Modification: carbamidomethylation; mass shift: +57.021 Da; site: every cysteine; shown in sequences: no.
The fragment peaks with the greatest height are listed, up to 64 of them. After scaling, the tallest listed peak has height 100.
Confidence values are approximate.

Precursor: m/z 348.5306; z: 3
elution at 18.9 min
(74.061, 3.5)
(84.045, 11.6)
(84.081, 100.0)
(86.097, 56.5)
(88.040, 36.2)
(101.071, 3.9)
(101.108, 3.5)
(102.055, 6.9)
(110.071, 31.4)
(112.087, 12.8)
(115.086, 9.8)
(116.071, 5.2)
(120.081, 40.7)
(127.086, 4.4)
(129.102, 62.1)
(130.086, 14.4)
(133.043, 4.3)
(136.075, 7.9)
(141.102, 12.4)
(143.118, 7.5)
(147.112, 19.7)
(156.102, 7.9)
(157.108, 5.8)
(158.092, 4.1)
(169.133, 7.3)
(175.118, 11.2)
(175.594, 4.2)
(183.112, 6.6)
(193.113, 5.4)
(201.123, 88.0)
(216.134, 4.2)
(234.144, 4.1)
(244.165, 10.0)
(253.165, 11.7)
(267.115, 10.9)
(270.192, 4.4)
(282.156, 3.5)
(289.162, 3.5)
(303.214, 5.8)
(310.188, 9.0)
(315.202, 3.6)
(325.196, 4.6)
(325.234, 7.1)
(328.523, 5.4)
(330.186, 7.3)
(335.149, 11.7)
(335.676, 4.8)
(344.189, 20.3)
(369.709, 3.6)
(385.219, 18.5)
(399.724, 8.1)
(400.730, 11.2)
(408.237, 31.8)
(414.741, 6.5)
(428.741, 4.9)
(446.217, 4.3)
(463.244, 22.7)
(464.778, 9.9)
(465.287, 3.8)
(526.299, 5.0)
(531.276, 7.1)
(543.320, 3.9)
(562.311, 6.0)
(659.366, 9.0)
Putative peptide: DIRPVCRK
Conf.: 99%
Chemical formula: C43H78N16O12S
Calculated mass: 1042.5706 Da
Bonds covered: 7 of 7
Source protein: ATP-dependent RNA helicase DDX39A (DDX39A, O00148)
Taxon: Homo sapiens
Observed mass: 1042.570 Da
Identified fragments:
74.061,y(1)++
84.081,K-NH3 immonium
86.097,L/I immonium
88.040,a(1)+
101.108,K immonium
112.087,R-NH3 immonium
129.102,y(1)-H2O+
130.086,y(1)-NH3+
133.043,C(cam) immonium
147.112,y(1)+
193.113,b(3)++
201.123,a(2)+
303.214,y(2)+
310.188,y(7)+++
330.186,y(5)++
385.219,b(3)+
399.724,y(6)-NH3++
408.237,y(6)++
446.217,y(3)-NH3+
463.244,y(3)+
464.778,y(7)++
562.311,y(4)+
659.366,y(5)+

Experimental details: The sample under study is from Homo sapiens. Enzyme: trypsin. Acquired with HCD fragmentation.